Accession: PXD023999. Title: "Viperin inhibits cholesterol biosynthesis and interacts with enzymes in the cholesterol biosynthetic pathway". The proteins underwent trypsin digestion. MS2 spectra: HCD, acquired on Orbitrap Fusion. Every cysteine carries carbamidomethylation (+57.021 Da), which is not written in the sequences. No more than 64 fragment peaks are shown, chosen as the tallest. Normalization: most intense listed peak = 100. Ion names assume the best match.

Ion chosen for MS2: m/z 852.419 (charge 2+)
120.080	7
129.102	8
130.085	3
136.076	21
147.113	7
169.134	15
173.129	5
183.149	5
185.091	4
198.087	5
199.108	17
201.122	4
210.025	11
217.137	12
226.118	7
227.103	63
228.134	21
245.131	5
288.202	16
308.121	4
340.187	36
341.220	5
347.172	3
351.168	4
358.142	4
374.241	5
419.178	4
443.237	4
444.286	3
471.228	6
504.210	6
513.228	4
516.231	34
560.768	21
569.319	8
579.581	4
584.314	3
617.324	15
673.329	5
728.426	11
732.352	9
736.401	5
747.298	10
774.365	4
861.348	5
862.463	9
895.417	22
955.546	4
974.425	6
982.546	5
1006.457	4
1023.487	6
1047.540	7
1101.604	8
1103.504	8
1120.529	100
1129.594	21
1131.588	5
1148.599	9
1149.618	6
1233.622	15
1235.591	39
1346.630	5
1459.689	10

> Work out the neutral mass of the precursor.
1702.823 Da, the result of (m/z minus 1.00728) times 2.

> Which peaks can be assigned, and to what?
* 129.102 = y1-H2O+
* 130.085 = y1-NH3+
* 136.076 = Y immonium
* 147.113 = y1+
* 217.137 = a2+
* 245.131 = b2+
* 340.187 = internal-PEL
* 358.142 = internal-MPE
* 374.241 = y3+
* 443.237 = a4+
* 471.228 = b4+
* 504.210 = internal-PQYD
* 560.768 = y9++
* 584.314 = b5+
* 617.324 = y5+
* 673.329 = y11-NH3++
* 732.352 = y6+
* 747.298 = internal-PQYDQD
* 895.417 = y7+
* 1006.457 = y8-NH3+
* 1023.487 = y8+
* 1103.504 = y9-NH3+
* 1120.529 = y9+
* 1233.622 = y10+
* 1459.689 = y12+

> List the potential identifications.
LMPELPQYDQDNLK
Posterior probability: 99%

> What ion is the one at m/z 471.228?
The peak at m/z 471.228 is b4+: the first 4 residues (LMPE), charge 1+.